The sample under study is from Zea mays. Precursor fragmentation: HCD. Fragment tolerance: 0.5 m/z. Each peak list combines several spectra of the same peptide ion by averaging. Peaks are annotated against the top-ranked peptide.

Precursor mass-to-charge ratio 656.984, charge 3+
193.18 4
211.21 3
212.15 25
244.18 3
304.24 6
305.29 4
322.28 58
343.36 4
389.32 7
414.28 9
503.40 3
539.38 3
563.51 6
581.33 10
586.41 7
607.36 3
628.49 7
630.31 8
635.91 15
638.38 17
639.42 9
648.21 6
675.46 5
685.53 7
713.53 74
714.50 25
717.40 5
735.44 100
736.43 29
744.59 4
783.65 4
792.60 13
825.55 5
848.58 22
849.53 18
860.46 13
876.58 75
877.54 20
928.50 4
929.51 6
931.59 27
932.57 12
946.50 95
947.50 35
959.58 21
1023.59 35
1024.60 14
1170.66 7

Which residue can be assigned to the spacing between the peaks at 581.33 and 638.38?
The residue matching the gap of 57.05 is glycine (G), residue mass 57.02.

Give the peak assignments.
y2: 322.28
y5: 581.33
y6: 638.38
y7: 735.44
y9: 946.50
b7: 713.53
b8: 876.58
b9: 1023.59
y7-H2O: 717.40
y9-H2O: 928.50
y9-NH3: 929.51
b9-H2O²⁺: 503.40
a3: 389.32
a6: 628.49
a7: 685.53
a8: 848.58
b7+i: 714.50
y7+i: 736.43
b8+i: 877.54
y9+i: 947.50
b9+i: 1024.60

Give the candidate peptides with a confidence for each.
RFLPAAGYM[Oxidation]PNPGGSDFR
Match probability: 0.99
Runners-up: none in contention

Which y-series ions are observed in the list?
y2, y5, y6, y7 and y9.

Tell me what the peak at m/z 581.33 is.
The ion y5 gives the peak at m/z 581.33; it corresponds to the last 5 residues (GSDFR), charge 1+.

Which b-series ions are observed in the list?
b7, b8 and b9.